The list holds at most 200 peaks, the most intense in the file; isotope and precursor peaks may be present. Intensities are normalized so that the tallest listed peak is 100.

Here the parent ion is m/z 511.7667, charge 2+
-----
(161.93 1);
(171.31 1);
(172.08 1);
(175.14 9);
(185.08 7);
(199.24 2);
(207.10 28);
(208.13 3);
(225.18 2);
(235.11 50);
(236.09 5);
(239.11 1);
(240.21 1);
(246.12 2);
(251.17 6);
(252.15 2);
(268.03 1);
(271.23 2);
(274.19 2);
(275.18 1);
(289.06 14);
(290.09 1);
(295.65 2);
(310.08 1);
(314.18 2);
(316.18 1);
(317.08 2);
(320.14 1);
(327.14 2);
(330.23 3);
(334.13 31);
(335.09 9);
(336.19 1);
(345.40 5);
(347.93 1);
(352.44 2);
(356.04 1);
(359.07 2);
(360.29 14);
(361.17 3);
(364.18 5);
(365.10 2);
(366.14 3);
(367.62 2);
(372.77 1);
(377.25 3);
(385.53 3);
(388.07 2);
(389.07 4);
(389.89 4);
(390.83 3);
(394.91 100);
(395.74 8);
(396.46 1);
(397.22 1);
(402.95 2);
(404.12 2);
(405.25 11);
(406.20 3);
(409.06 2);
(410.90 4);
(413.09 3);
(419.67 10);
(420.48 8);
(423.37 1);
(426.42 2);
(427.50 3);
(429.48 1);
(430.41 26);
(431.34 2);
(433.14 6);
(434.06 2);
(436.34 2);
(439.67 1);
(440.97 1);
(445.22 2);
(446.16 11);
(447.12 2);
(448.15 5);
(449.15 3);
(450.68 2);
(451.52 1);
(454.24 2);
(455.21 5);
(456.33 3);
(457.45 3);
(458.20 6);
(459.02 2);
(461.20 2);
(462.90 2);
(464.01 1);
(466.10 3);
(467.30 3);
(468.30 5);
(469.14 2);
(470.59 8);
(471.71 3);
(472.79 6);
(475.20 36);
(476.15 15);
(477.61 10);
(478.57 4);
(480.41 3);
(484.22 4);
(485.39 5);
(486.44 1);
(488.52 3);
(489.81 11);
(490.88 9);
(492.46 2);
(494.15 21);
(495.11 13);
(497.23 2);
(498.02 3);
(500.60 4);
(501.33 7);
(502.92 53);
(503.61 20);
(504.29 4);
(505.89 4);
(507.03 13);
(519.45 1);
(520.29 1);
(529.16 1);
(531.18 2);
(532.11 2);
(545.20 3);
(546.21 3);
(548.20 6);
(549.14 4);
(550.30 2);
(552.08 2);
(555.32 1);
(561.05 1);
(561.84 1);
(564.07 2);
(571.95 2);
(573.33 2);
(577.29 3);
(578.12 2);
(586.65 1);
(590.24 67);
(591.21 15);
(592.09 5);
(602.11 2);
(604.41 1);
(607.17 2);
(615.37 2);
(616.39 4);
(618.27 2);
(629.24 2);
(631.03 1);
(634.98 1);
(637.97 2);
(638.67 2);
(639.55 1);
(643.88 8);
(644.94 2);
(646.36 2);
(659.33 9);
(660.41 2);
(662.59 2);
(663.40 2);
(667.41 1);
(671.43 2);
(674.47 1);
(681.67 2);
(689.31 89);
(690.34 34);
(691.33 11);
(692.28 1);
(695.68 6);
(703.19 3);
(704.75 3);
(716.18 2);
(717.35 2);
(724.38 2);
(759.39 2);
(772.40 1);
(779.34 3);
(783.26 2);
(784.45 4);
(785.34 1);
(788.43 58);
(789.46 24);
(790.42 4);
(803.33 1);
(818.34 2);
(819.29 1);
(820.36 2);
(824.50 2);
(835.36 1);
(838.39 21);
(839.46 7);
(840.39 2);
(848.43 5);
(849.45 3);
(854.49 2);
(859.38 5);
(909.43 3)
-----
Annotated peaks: 175.14 y1 +R, 360.29 y3 +GK, 475.20 y4 +D, 590.24 y5 +D, 689.31 y6 +V, 788.43 y7 +V, 394.91 y7^2+, 859.38 y8 +A, 430.41 y8^2+, 235.11 b2 +YA, 334.13 b3 +V, 433.14 b4 +V, 548.20 b5 +D, 848.43 b8 +DGK, 458.20 y4-NH3, 207.10 a2, 405.25 a4, 502.92 precursor-H2O^2+, 361.17 y3 13C, 434.06 b4 13C, 459.02 y4-NH3 13C, 476.15 y4 13C, 591.21 y5 13C, 690.34 y6 13C, 789.46 y7 13C, 849.45 b8 13C
What it could be:
* YAVVDDGKR (confidence 99%)
Modified residues: none
Formula: C44H71N13O15
Precursor error: -0.4 ppm
Matched intensity: 54%
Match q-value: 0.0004
Protein: NADP-dependent malic enzyme (maeB, P76558)
Species: Escherichia coli
Precursor neutral mass: 1021.519 Da
Cleavage: one end was not made by the enzyme
Order not shown by the fragments: G7-K8

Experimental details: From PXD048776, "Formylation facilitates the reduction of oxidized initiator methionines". Derived from Escherichia coli. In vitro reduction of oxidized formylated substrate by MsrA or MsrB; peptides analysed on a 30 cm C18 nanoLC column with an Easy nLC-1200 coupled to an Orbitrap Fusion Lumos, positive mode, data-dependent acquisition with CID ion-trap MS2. Experimental condition: method: C18 nanoLC, Orbitrap Fusion Lumos, positive mode, DDA CID. Digestion was done with trypsin. Spectra were acquired by CID fragmentation. MS2 resolution: low (0.5 m/z tolerance).